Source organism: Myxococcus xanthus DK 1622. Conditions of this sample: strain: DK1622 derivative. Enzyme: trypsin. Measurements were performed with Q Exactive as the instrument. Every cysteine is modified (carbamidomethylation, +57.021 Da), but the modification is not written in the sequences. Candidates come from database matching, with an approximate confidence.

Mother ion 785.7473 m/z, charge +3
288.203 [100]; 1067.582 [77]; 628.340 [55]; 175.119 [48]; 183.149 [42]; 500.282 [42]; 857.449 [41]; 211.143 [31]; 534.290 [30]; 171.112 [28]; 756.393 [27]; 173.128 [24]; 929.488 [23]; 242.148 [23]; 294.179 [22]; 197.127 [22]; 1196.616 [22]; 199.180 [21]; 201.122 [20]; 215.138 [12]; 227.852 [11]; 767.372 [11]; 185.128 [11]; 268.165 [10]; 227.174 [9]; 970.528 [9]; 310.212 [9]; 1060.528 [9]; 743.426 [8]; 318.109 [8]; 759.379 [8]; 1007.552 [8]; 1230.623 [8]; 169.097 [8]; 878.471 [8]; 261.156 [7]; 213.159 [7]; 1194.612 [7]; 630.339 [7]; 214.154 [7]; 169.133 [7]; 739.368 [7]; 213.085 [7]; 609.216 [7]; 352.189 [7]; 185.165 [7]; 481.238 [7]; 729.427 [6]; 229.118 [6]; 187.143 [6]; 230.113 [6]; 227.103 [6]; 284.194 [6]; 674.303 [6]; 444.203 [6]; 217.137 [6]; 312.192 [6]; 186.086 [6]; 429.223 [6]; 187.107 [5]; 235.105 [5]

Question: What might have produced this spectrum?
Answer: VALTTSGIADMVEPLTQGAPDLR - 99%

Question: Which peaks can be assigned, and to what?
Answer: 288.203 = y2, 1067.582 = y10, 628.340 = y6, 175.119 = y1, 183.149 = internal PL-CO, 500.282 = y4, 857.449 = y8, 211.143 = internal PL, 534.290 = y10^2, 171.112 = b2, 756.393 = y7, 929.488 = b10, 242.148 = internal GIA, 294.179 = internal PLT-H2O, 197.127 = internal LT-H2O, 1196.616 = y11, 201.122 = internal VE-CO, 215.138 = internal LT, 185.128 = internal AL, 970.528 = y9, 1060.528 = b11, 743.426 = b8, 318.109 = internal ADM, 169.097 = internal AP, 630.339 = b7, 739.368 = y7-NH3, 213.085 = internal PD, 229.118 = internal VE, 187.143 = internal LT-CO, 230.113 = internal TQ, 227.103 = internal EP, 284.194 = b3, 312.192 = internal PLT, 186.086 = internal QG, 429.223 = y8^2

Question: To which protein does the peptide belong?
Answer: Nonribosomal peptide synthetase (MXAN_4002, Q1D591), residues 128 to 150.

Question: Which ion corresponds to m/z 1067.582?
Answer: The annotation at m/z 1067.582 is y10, which stands for the last 10 residues (PLTQGAPDLR), charge 1+.

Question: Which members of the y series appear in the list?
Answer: y1, y2, y4, y6, y7, y8, y9, y10 and y11.

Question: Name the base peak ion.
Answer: At m/z 288.203: y2, corresponding to the last 2 residues (LR), charge 1+.